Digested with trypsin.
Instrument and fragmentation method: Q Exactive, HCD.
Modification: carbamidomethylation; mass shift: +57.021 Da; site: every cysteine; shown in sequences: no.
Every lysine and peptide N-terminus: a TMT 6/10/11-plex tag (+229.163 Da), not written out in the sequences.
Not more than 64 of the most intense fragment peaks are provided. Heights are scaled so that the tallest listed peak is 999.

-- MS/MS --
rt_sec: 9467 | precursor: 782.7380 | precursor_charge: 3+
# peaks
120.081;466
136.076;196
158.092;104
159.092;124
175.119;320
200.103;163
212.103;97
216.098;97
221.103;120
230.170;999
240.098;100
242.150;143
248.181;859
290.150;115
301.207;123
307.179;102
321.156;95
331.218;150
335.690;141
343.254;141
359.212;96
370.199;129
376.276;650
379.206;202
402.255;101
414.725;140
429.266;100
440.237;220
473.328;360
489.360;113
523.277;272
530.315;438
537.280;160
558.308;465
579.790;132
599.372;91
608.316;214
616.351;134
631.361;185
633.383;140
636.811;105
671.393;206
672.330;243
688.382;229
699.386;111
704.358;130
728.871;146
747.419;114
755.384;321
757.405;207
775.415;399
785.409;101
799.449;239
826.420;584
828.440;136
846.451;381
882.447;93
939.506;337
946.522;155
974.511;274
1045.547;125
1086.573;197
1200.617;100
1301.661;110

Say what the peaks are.
  175.119 y1
  537.280 y4
  608.316 y5
  755.384 y6
  826.420 y7
  939.506 y8
  1086.573 y9
  1200.617 y10
  1301.661 y11
  331.218 b1
  402.255 b2
  530.315 b3
  631.361 b4
  688.382 b5
  775.415 b6
  846.451 b7
  974.511 b8
  1045.547 b9
  158.092 y1-NH3
  321.156 y2-NH3
  757.405 b6-H2O
  828.440 b7-H2O
  747.419 a6
  946.522 a8
  200.103 AQ internal
  216.098 TN internal
  290.150 AFA internal
  120.081 F immonium
  136.076 Y immonium
  230.170 cleaved tag

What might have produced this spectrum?
TAQTGSAQATNFIAFAAQYR - 0.99

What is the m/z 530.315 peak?
m/z 530.315 corresponds to b3, i.e. the first 3 residues (TAQ), charge 1+.

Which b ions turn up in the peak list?
b1, b2, b3, b4, b5, b6, b7, b8 and b9.